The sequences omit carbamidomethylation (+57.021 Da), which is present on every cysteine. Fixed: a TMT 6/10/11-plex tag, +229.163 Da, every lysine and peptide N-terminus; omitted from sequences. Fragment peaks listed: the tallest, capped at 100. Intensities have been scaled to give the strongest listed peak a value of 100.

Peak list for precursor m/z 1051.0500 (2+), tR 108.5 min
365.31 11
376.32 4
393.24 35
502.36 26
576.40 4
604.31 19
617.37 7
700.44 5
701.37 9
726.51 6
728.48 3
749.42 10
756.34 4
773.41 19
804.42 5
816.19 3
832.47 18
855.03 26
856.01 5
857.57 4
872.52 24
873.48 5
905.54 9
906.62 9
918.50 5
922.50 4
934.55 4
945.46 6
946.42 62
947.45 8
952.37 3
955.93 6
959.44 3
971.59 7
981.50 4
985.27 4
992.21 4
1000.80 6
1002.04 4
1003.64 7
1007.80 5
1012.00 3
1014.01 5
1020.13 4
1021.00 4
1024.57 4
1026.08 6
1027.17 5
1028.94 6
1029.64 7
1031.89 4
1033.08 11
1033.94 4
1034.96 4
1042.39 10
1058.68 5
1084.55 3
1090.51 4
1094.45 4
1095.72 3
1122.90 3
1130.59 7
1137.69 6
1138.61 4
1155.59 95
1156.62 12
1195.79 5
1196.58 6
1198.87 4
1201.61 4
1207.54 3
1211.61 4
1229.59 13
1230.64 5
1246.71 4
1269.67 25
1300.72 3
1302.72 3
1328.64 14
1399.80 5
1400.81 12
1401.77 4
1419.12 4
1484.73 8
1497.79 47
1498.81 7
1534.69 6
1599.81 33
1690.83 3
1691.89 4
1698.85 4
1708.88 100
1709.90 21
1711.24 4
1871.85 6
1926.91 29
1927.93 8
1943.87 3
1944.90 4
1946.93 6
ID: YPNPMNPSVVGVDVLDR (99%)
Chemical formula: C90[13C]4H150N23[15N]O28S
Monoisotopic mass: 2100.0877 Da
Matched intensity: 74%
Bonds covered: 13 of 16
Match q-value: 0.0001
Organism: Homo sapiens
Neutral mass: 2100.085 Da
Residues the ladder does not order: P2-N3, G11-V12, L15-D16
Fragment matches: 365.31 [a1], 393.24 [b1], 502.36 [y4], 576.40 [a3], 604.31 [b3], 617.37 [y5], 701.37 [b4], 749.42 [y14^2], 756.34 [y7-NH3], 773.41 [y7], 804.42 [a5], 832.47 [b5], 855.03 [y16^2], 872.52 [y8], 873.48 [y8 iso1], 918.50 [a6], 946.42 [b6], 947.45 [b6 iso1], 971.59 [y9], 1058.68 [y10], 1130.59 [b8], 1137.69 [y11-H2O], 1155.59 [y11], 1156.62 [y11 iso1], 1201.61 [a9], 1211.61 [b9-H2O], 1229.59 [b9], 1230.64 [b9 iso1], 1269.67 [y12], 1300.72 [a10], 1328.64 [b10], 1400.81 [y13], 1401.77 [y13 iso1], 1484.73 [b12], 1497.79 [y14], 1498.81 [y14 iso1], 1599.81 [b13], 1690.83 [y16-H2O], 1691.89 [y16-NH3], 1698.85 [b14], 1708.88 [y16], 1709.90 [y16 iso1], 1926.91 [b16], 1927.93 [b16 iso1]

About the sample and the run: Taxonomy: Homo sapiens. Sample details: fraction: 5. Protein cleavage by trypsin. Instrument = Orbitrap Fusion Lumos; fragmentation = CID. The fragment scans are low resolution (about ±0.5 m/z).